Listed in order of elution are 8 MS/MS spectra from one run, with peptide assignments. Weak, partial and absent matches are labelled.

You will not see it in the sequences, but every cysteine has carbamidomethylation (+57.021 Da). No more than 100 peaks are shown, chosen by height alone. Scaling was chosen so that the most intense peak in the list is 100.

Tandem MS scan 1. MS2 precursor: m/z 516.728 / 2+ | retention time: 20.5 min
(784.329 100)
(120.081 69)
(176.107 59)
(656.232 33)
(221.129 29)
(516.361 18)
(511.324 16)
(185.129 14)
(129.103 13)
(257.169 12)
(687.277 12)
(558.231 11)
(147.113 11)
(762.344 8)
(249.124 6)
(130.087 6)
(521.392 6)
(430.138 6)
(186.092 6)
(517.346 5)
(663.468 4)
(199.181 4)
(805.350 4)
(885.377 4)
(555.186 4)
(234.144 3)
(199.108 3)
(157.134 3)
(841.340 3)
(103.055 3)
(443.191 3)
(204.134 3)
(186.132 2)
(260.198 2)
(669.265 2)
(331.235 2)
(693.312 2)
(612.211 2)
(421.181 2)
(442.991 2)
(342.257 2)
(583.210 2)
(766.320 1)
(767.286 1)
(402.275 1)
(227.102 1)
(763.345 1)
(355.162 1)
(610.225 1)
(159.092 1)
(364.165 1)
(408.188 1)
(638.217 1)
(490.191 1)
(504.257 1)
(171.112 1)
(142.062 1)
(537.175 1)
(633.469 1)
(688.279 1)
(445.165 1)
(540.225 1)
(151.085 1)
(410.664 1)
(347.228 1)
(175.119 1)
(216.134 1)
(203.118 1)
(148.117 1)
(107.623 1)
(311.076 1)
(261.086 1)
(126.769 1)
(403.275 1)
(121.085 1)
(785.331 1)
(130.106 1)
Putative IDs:
1. FTPEQCTK plus a sodium ion in place of a proton (+21.982 Da), site not determined (90%)
Fragment assignments: immonium F (120.081) | immonium F isotope (121.085) | y1-H2O (129.103) | y1-NH3 (130.087) | y1-H2O isotope (130.106) | y1 (147.113) | y1 isotope (148.117) | internal TP-CO (171.112) | internal TP (199.108) | a2 (221.129) | b2 (249.124) | y3 (408.188) | y7(2+) (443.191) | internal PE[Cation:Na]QC (537.175) | y5-H2O (669.265) | y5 (687.277) | y5 isotope (688.279) | y6-H2O (766.320) | b6-H2O (767.286) | y6 (784.329) | y6 isotope (785.331) | y7 (885.377)

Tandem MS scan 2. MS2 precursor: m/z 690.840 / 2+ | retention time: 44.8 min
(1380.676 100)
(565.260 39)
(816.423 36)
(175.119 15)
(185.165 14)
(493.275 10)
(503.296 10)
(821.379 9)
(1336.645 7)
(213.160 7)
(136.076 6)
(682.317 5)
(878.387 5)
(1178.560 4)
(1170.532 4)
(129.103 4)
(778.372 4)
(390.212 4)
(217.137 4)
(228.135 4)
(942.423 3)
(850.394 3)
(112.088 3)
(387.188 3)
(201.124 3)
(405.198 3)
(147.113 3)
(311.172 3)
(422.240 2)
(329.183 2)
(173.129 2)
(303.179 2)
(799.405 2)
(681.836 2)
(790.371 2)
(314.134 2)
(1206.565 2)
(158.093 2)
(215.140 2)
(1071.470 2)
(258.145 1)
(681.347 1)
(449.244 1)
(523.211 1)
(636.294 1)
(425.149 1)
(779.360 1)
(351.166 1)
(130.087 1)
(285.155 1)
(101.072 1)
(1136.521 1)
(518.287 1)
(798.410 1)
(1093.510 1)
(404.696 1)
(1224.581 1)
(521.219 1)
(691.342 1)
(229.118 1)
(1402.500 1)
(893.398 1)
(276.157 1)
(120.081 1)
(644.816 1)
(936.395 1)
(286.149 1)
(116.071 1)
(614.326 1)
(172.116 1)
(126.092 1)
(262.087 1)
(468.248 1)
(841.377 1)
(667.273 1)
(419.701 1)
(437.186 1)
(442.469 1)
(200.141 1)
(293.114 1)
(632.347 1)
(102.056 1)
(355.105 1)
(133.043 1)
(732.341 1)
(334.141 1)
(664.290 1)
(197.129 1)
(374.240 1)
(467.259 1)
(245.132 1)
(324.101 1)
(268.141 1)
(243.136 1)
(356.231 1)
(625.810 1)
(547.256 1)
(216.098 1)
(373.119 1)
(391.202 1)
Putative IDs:
1. GGITVDPSELSQR with a sodium ion in place of a proton (+21.982 Da); the site is not settled (90%)
Fragment assignments: immonium Q (101.072) | immonium E (102.056) | immonium R-NH3 (112.088) | y1-NH3 (158.093) | y1 (175.119) | a3 (200.141) | b3 (228.135) | y2-NH3 (286.149) | y2 (303.179) | b4-H2O (311.172) | internal PSE (314.134) | b4 (329.183) | internal VD[Cation:Na]P (334.141) | y3 (390.212) | y4 (503.296) | b6-H2O (547.256) | b6 (565.260) | y5-H2O (614.326) | precursor-H2O(2+) (681.836) | y7-H2O (798.410) | y7 (816.423) | a9 (850.394) | b9 (878.387) | y10-NH3 (1136.521) | b12 (1206.565) | precursor (1380.676)

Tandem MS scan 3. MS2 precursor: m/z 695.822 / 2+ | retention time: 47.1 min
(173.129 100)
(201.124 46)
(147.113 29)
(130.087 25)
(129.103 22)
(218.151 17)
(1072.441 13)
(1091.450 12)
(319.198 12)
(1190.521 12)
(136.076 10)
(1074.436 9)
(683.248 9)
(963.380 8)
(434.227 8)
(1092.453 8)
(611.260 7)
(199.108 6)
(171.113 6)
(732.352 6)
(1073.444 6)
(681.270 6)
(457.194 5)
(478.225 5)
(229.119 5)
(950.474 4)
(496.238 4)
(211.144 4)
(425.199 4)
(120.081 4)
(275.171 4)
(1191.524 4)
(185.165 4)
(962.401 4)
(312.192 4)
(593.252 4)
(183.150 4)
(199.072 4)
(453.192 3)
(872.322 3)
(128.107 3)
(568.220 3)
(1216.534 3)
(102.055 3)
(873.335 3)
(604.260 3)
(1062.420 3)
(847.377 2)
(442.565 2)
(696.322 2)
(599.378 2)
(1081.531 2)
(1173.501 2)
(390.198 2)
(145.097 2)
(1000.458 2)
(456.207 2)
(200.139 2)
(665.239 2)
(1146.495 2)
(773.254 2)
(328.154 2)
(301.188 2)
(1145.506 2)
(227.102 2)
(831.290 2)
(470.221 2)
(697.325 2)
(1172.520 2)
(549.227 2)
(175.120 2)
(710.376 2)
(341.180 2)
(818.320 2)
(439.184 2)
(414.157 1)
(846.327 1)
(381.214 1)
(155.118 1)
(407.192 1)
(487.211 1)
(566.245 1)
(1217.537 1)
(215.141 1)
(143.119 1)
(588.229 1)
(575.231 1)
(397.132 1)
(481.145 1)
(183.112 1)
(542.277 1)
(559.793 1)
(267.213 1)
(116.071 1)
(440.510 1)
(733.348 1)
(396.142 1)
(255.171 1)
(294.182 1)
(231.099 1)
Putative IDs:
1. SLVEDDYLDTAK with a sodium ion in place of a proton (+21.982 Da) (unlocalised) (90%)
Fragment assignments: immonium E (102.055) | y1-H2O (129.103) | y1-NH3 (130.087) | immonium Y (136.076) | y1 (147.113) | a2 (173.129) | b2-H2O (183.112) | y2-H2O (200.139) | b2 (201.124) | y2 (218.151) | internal VE (229.119) | y3-H2O (301.188) | y3 (319.198) | y4 (434.227) | b6 (681.270) | y6 (710.376) | y7 (847.377) | y8 (962.401) | b9 (1072.441) | b9 isotope (1073.444) | y9-NH3 (1074.436) | y9 (1091.450) | y9 isotope (1092.453) | a10 (1145.506) | y10-H2O (1172.520) | b10 (1173.501) | y10 (1190.521) | y10 isotope (1191.524)

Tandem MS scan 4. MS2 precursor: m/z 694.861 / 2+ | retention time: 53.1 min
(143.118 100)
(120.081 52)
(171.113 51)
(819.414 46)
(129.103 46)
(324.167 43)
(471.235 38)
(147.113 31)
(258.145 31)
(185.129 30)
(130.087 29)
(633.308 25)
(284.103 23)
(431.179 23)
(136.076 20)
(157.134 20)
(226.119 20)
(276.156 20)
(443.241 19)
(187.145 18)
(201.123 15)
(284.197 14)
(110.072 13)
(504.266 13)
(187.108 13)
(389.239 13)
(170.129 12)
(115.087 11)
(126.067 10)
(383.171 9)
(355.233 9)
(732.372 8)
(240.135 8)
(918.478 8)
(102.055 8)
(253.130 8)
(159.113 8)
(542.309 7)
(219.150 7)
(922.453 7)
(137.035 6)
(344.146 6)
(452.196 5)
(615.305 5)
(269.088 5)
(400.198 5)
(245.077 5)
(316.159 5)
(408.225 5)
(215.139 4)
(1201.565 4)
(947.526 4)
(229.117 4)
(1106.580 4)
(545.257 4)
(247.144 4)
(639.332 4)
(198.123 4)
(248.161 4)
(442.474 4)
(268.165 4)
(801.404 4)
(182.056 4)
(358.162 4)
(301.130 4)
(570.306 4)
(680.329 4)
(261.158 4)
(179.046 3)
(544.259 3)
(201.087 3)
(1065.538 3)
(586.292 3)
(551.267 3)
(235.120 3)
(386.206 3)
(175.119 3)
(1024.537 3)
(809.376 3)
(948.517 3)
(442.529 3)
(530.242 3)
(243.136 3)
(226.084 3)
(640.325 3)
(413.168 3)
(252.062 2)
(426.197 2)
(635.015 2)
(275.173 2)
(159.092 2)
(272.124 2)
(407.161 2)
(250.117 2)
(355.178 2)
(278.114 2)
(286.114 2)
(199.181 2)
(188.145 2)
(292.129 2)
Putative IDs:
1. AVH[Oxidation]FVSVEDIEK (70%)
Fragment assignments: immonium E (102.055) | immonium H (110.072) | immonium F (120.081) | y1-H2O (129.103) | y1-NH3 (130.087) | a2 (143.118) | y1 (147.113) | internal VS-CO (159.113) | b2 (171.113) | internal VS (187.108) | internal VE-CO (201.123) | internal IE-CO (215.139) | internal FV-CO (219.150) | internal VE (229.117) | internal IE (243.136) | internal ED (245.077) | internal FV (247.144) | internal VH[Oxidation] (253.130) | y2-H2O (258.145) | y2 (276.156) | internal H[Oxidation]F (301.130) | b3 (324.167) | internal VED (344.146) | internal EDI (358.162) | y3 (389.239) | internal VH[Oxidation]F (400.198) | internal SVED (431.179) | a4 (443.241) | b4 (471.235) | y4 (504.266) | a5 (542.309) | b5 (570.306) | y5-H2O (615.305) | y5 (633.308) | b6-H2O (639.332) | y6 (732.372) | y7-H2O (801.404) | y7 (819.414) | y8 (918.478) | y9 (1065.538) | y10-NH3 (1201.565)

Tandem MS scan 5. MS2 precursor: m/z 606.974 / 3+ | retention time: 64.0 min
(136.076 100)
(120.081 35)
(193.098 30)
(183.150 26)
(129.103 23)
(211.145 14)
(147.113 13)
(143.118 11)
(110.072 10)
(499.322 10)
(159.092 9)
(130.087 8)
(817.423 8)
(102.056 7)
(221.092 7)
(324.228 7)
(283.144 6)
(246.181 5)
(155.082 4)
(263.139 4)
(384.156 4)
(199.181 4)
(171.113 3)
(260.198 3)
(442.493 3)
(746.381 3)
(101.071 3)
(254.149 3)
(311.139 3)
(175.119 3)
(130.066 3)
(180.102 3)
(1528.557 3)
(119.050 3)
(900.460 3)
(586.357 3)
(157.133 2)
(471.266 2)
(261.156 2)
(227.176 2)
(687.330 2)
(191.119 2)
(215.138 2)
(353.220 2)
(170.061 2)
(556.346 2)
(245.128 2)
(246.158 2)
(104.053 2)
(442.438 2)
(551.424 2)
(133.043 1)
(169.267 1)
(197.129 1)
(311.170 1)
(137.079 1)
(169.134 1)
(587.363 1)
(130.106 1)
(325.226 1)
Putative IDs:
1. GYYFPIIM[Oxidation]ACSPGVVK with an M+1 precursor (98%)
Modified residues: oxidation on M8
Bonds covered: 8 of 15
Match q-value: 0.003
Fragment assignments: immonium M (104.053) | immonium F (120.081) | y1-H2O (129.103) | y1-NH3 (130.087) | y1-H2O isotope (130.106) | immonium C(cam) (133.043) | immonium Y (136.076) | immonium Y isotope (137.079) | y1 (147.113) | internal PG (155.082) | internal PI-CO (183.150) | a2 (193.098) | internal II-CO (199.181) | internal PI (211.145) | b2 (221.092) | internal II (227.176) | internal FP (245.128) | y2 (246.181) | internal PGV (254.149) | internal YF-CO (283.144) | internal YF (311.139) | internal PII (324.228) | internal PGVV (353.220) | b3 (384.156) | internal PIIM[Oxidation] (471.266) | y5 (499.322) | y6 (586.357) | y6 isotope (587.363) | y7 (746.381) | y8 (817.423) | y9-CH4SO (900.460)

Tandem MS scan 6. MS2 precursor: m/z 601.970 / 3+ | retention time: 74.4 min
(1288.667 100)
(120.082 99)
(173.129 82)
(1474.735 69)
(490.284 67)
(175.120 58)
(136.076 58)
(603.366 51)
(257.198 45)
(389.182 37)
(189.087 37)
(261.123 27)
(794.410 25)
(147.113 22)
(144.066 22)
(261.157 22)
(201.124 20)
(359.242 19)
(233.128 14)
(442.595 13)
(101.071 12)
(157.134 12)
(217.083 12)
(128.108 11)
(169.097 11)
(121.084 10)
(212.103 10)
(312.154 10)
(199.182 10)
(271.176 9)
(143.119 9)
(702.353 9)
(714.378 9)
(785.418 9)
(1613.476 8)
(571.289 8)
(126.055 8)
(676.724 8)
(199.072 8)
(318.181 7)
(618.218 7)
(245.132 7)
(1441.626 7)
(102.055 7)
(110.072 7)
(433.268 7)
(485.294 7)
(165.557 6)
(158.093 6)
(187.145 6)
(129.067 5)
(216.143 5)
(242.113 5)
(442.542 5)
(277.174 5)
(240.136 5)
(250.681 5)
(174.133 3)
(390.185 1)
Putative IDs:
1. DTIADYQTSALLMAIR and a sodium ion in place of a proton (+21.982 Da), position not fixed by the fragments (40%)
Fragment assignments: immonium Q (101.071) | immonium Y (136.076) | y1-NH3 (158.093) | y1 (175.120) | a2 (189.087) | b2-H2O (199.072) | b2 (217.083) | y2-NH3 (271.176) | b3-H2O (312.154) | y3 (359.242) | y4 (490.284) | y12(2+) (702.353) | y14-H2O(2+) (785.418) | y14(2+) (794.410) | y13 (1474.735)

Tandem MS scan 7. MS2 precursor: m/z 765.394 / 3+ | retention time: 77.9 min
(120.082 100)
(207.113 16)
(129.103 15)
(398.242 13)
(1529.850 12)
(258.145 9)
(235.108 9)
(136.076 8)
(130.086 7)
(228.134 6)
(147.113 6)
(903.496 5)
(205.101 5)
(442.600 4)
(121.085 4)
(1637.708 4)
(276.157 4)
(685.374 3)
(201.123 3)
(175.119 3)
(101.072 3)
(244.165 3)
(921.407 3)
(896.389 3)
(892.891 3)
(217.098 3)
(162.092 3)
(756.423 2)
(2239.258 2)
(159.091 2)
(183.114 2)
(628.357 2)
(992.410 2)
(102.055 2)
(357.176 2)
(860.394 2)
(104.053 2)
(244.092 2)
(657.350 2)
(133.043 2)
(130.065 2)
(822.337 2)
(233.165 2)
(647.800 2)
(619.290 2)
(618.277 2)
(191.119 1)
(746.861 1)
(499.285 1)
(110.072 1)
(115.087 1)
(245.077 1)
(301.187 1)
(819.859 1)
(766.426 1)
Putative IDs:
1. INEFESMLNQAIFVSATPGPK with an M+1 precursor (50%)
2. INEFETMLNQAVFVSATPGPK with an M+1 precursor (45%)
Another sequence also explains some of the peaks.
Fragment assignments under the best match: immonium Q (101.072) | immonium E (102.055) | immonium M (104.053) | immonium F (120.082) | immonium F isotope (121.085) | y1-H2O (129.103) | y1-NH3 (130.086) | y1 (147.113) | b2 (228.134) | internal NE (244.092) | y2 (244.165) | internal VSA (258.145) | y3 (301.187) | b3 (357.176) | y4 (398.242) | y5 (499.285) | y7 (657.350) | y8 (756.423) | y9 (903.496)

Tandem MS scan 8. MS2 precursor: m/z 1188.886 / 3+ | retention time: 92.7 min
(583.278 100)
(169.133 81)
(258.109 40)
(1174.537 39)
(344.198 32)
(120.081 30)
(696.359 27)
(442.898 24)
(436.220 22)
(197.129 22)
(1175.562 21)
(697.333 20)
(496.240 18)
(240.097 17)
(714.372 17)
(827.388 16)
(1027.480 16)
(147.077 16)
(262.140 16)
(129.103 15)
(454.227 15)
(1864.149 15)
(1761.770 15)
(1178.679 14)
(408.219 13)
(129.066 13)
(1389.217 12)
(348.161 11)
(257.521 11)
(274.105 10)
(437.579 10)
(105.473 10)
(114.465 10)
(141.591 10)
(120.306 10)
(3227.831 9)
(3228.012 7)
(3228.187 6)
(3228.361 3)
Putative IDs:
1. EQPVFISDSGDNP[Oxidation]TAGATGDATELFEAMLSFSDK with an M+1 precursor (90%)
Modified residues: oxidation on P13
Bonds covered: 10 of 33
Fragment assignments: immonium F (120.081) | internal AG (129.066) | y1-H2O (129.103) | internal PV-CO (169.133) | internal PV (197.129) | b2-H2O (240.097) | b2 (258.109) | y2 (262.140) | internal TGD (274.105) | internal PVF (344.198) | b4-H2O (436.220) | b4 (454.227) | y4 (496.240) | y5 (583.278) | y6 (696.359) | b6 (714.372) | y7 (827.388) | y9 (1027.480) | y10 (1174.537)

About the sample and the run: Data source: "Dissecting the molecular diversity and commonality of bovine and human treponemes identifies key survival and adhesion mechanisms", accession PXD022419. Recorded for this sample: material: cell pellet. Protease for the digest: trypsin. The spectra were recorded on Q Exactive.